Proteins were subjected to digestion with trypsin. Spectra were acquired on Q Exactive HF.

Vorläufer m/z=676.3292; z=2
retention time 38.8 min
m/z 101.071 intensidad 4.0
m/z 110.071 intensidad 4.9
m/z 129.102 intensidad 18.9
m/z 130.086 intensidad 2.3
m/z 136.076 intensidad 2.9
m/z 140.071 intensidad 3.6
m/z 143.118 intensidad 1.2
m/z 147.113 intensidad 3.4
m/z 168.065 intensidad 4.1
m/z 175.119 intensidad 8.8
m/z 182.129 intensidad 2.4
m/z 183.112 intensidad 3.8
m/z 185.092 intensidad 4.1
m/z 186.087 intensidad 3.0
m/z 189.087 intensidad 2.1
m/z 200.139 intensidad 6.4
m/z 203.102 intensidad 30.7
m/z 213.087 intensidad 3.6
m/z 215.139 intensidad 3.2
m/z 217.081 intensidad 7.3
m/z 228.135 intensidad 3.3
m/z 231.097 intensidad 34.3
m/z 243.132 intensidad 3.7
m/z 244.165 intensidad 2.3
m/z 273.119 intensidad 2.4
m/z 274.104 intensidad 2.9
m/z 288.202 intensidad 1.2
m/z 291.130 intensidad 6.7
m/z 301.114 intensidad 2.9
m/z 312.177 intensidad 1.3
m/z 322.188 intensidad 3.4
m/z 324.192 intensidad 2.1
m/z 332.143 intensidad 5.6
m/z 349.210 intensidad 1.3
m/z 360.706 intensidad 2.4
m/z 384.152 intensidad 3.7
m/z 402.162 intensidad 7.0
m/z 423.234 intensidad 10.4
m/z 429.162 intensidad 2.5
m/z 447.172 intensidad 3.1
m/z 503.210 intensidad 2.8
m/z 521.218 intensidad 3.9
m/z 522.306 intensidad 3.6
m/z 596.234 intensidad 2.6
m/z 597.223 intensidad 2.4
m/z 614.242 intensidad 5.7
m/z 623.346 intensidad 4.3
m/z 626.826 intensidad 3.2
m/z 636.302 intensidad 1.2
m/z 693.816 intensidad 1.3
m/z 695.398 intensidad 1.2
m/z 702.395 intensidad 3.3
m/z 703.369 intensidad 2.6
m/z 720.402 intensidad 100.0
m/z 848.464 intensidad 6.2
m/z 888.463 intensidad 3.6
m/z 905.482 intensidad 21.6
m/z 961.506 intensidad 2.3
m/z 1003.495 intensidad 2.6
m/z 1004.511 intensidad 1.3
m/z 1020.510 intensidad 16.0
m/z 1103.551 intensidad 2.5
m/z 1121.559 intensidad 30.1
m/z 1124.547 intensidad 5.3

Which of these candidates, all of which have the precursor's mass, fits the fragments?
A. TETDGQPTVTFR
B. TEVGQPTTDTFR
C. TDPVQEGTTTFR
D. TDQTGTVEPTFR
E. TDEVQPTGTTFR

Candidate A. Matching the b and y ions to the spectrum gives 14 for A, 5 for B, 4 for C, 5 for D and 4 for E.

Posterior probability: 99%
Marked peaks:
720.402	y6
231.097	b2
203.102	a2
1121.559	y10
905.482	y8
1020.510	y9
423.234	y3
175.119	y1
217.081	internal TD
402.162	internal TDGQ
848.464	y7
614.242	b6-H2O
332.143	b3
623.346	y5
101.071	imm(Q)
213.087	b2-H2O
522.306	y4
888.463	y8-NH3
322.188	y2
702.395	y6-H2O
447.172	b4
186.087	internal GQ
274.104	internal TDG
301.114	internal DGQ
429.162	b4-H2O
1103.551	y10-H2O
360.706	y6++
189.087	internal TD-CO